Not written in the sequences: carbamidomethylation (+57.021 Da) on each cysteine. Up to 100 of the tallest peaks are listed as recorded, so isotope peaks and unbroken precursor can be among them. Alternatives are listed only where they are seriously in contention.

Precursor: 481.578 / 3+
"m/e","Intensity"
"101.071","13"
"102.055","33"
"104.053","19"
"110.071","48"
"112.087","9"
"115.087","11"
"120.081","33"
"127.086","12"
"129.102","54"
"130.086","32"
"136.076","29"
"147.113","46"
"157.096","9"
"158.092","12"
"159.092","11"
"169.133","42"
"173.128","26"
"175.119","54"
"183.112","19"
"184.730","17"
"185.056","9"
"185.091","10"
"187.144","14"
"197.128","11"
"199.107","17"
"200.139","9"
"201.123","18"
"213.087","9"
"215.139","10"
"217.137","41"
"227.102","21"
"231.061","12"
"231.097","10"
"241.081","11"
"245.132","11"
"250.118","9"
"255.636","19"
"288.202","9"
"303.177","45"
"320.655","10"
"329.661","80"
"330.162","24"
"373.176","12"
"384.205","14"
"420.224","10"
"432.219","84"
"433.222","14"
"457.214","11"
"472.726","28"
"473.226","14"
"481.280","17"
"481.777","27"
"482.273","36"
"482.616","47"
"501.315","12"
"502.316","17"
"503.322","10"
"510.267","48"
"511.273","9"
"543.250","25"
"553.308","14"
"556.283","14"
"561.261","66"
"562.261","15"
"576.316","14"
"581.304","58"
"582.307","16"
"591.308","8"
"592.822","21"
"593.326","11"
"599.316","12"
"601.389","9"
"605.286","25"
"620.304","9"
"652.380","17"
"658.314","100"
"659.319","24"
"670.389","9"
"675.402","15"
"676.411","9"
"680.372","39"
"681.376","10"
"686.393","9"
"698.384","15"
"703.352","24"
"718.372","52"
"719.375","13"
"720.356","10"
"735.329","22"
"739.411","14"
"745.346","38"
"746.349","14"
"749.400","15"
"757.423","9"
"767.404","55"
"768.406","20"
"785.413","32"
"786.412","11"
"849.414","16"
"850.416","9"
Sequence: EELRAVSPEEGAR
Confidence: confident, 99%
Other possibilities: none
Modifications: none; Molecular formula: C59H99N19O23; Monoisotopic mass: 1441.7161 Da; Intensity explained: 51%; Backbone bonds with an ion: 8 of 12
Annotated peaks:
175.119,y1
303.177,y3
432.219,y4
561.261,y5
658.314,y6
329.661,y6(2+)
745.346,y7
373.176,y7(2+)
592.822,y11(2+)
599.316,b5
698.384,b6
785.413,b7
158.092,y1-NH3
543.250,y5-H2O
320.655,y6-H2O(2+)
241.081,b2-H2O
510.267,b4-H2O
255.636,b4-H2O(2+)
581.304,b5-H2O
680.372,b6-H2O
767.404,b7-H2O
384.205,b7-H2O(2+)
102.055,a1
231.097,a2
670.389,a6
757.423,a7
157.096,int SP-CO
185.091,int SP
199.107,int PE-CO
227.102,int PE
112.087,immonium R-NH3
330.162,y6(2+) M+1
433.222,y4 M+1
511.273,b4-H2O M+1
562.261,y5 M+1
582.307,b5-H2O M+1
593.326,y11(2+) M+1
659.319,y6 M+1
681.376,b6-H2O M+1
746.349,y7 M+1
768.406,b7-H2O M+1
786.412,b7 M+1

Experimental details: The sample derives from Homo sapiens. Experimental condition: material: high-grade serous ovarian tumour tissue; clinical group: high-grade serous ovarian cancer. Proteolysis: trypsin. Ion dissociation was performed by HCD.